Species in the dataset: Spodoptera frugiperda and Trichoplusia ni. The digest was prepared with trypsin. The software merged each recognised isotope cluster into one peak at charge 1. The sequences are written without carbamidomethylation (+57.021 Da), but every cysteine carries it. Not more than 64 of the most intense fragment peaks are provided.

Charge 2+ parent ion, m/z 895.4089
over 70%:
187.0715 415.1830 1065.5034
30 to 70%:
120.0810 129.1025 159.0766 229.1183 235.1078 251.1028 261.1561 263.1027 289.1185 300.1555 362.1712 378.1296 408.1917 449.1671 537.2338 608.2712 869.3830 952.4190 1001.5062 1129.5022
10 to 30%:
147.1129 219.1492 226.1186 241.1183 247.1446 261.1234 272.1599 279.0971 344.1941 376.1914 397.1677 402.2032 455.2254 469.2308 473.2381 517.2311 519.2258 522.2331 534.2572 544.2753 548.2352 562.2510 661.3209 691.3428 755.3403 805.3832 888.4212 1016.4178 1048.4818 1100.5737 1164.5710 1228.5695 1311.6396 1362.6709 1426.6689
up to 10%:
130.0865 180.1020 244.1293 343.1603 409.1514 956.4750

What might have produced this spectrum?
DAIDFVLM(+15.99)NFAEM(+15.99)NK (prob. 0.99)

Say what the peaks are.
  120.0810 F immonium
  129.1025 y1-H2O
  130.0865 y1-NH3
  147.1129 y1
  159.0766 a2
  187.0715 b2
  219.1492 int(FV-CO)
  229.1183 int(ID)
  235.1078 int(DF-CO)
  244.1293 y2-NH3
  247.1446 int(FV)
  261.1561 y2
  263.1027 int(DF)
  272.1599 a3
  300.1555 b3
  344.1941 y3-CH4SO
  362.1712 int(DFV)
  397.1677 b4-H2O
  408.1917 y3
  409.1514 int(M(+15.99)NF)
  415.1830 b4
  473.2381 y4-CH4SO
  519.2258 y4-H2O
  534.2572 a5
  537.2338 y4
  544.2753 y5-CH4SO
  562.2510 b5
  608.2712 y5
  661.3209 b6
  691.3428 y6-CH4SO
  755.3403 y6
  805.3832 y7-CH4SO
  869.3830 y7
  952.4190 y8-CH4SO
  1016.4178 y8
  1065.5034 y9-CH4SO
  1129.5022 y9
  1164.5710 y10-CH4SO
  1228.5695 y10
  1311.6396 y11-CH4SO
  1426.6689 y12-CH4SO

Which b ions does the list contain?
b2, b3, b4, b5 and b6.

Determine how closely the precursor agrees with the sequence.
Using the theoretical m/z of 895.4104, one obtains an error of -1.7 ppm.

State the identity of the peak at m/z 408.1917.
m/z 408.1917 represents y3, namely the last 3 residues (MNK), charge 1+.